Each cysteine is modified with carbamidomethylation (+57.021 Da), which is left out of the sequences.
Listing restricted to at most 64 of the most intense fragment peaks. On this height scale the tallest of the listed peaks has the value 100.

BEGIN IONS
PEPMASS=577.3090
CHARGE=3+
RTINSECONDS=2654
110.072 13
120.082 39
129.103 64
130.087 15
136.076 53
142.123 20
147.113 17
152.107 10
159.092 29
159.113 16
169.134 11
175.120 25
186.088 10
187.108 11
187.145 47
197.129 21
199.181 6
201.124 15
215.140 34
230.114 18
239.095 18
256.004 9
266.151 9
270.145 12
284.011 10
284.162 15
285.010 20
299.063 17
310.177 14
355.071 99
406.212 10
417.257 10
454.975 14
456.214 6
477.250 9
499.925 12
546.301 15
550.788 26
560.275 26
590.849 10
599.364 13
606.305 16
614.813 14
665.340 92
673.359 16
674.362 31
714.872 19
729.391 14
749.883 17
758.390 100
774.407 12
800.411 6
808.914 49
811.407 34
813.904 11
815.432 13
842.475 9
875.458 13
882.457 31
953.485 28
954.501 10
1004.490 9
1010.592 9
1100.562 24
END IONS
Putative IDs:
1. LTSVTQFAAHQENKR, 0.99
Mods: none; Molecular formula: C74H120N24O24; Species: Homo sapiens
Peaks accounted for: 175.12 [y1], 417.26 [y3], 546.30 [y4], 674.36 [y5], 406.21 [y6(2+)], 882.46 [y7], 953.49 [y8], 477.25 [y8(2+)], 1100.56 [y9], 550.79 [y9(2+)], 614.81 [y10(2+)], 665.34 [y11(2+)], 714.87 [y12(2+)], 758.39 [y13(2+)], 808.91 [y14(2+)], 215.14 [b2], 606.31 [y10-NH3(2+)], 749.88 [y13-NH3(2+)], 197.13 [b2-H2O], 284.16 [b3-H2O], 187.15 [a2], 159.11 [int SV-CO], 187.11 [int SV], 201.12 [int VT], 230.11 [int TQ], 110.07 [Imm-H], 120.08 [Imm-F]

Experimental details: Sample source (organism): Homo sapiens. Fragmentation by HCD.